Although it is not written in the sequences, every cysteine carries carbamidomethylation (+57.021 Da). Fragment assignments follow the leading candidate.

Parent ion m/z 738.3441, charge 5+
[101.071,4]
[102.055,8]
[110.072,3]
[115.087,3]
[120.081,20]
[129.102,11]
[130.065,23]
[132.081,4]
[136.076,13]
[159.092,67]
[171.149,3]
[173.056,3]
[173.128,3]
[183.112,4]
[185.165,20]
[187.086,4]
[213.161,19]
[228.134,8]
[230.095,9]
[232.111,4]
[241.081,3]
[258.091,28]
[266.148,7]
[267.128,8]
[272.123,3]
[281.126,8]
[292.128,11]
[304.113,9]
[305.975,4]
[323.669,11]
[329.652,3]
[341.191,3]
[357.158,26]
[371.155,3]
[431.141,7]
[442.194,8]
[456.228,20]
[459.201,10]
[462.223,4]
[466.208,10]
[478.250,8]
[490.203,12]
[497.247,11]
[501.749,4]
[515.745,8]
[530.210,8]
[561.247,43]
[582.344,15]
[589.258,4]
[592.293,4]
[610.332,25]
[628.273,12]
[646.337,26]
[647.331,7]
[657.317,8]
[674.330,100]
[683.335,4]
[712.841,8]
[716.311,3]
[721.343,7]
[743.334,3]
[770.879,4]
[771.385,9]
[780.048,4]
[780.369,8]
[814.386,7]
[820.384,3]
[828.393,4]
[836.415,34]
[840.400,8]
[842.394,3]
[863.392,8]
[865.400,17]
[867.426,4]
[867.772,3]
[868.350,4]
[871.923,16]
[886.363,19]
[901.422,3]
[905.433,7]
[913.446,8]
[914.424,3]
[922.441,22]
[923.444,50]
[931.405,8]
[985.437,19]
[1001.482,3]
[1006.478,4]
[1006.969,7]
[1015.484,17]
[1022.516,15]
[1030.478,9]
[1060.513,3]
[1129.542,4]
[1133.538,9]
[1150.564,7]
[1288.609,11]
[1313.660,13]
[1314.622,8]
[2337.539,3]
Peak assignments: {"y3 +GHK": 341.191, "y4 +H": 478.250, "y5 +N": 592.293, "y7 +PF": 836.415, "y8 +S": 923.444, "y8^2+": 462.223, "y9 +V": 1022.516, "y10 +Q": 1150.564, "y11 +Y": 1313.660, "y11^2+": 657.317, "y12^2+ +Q": 721.343, "y13^2+ +V": 770.879, "y14^2+ +D": 828.393, "y15^2+ +S": 871.923, "y16^2+ +T": 922.441, "y17^2+ +W": 1015.484, "b4": 490.203, "b5 +A": 561.247, "b5^2+": 281.126, "b6 +I": 674.330, "b7 +P": 771.385, "b8 +C": 931.405, "b8^2+": 466.208, "b9 +V": 1030.478, "b9^2+": 515.745, "b10 +V": 1129.542, "y1-H2O": 129.102, "y8-H2O": 905.433, "y10-NH3": 1133.538, "y12-NH3^2+": 712.841, "y15-NH3^2+": 863.392, "y16-H2O^2+": 913.446, "y17-H2O^2+": 1006.478, "y17-NH3^2+": 1006.969, "b5-CH4SO": 497.247, "b5-H2O^2+": 272.123, "b6-CH4SO": 610.332, "b16-NH3^2+": 914.424, "internal GD": 173.056, "internal VQ": 228.134, "internal PC-CO": 230.095, "internal PC": 258.091, "internal QY": 292.128, "internal TSD": 304.113, "internal PCV": 357.158, "internal GDEE": 431.141, "internal PCVV": 456.228, "internal PCVVGD": 628.273, "immonium Q": 101.071, "immonium E": 102.055, "immonium H": 110.072, "immonium F": 120.081, "immonium Y": 136.076, "immonium W": 159.092}
Proposed sequence: GRM[+15.9949]EAIPCVVGDEEVWTSDVQYQVSPFNHGHK, probability 99%
Mass error: -1.1 ppm
Bond coverage: 21 of 31
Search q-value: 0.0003
From protein: Delta-1-pyrroline-5-carboxylate dehydrogenase, mitochondrial (ALDH4A1, P30038)
Residues: 59-90

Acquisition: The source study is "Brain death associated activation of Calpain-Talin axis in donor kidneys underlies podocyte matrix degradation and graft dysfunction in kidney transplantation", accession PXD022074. Derived from Homo sapiens. Experimental condition: run type: fraction series; material: kidney cortex biopsy, pooled; fraction: gel slice 12. The proteins underwent trypsin digestion. The spectra were recorded on Q Exactive HF.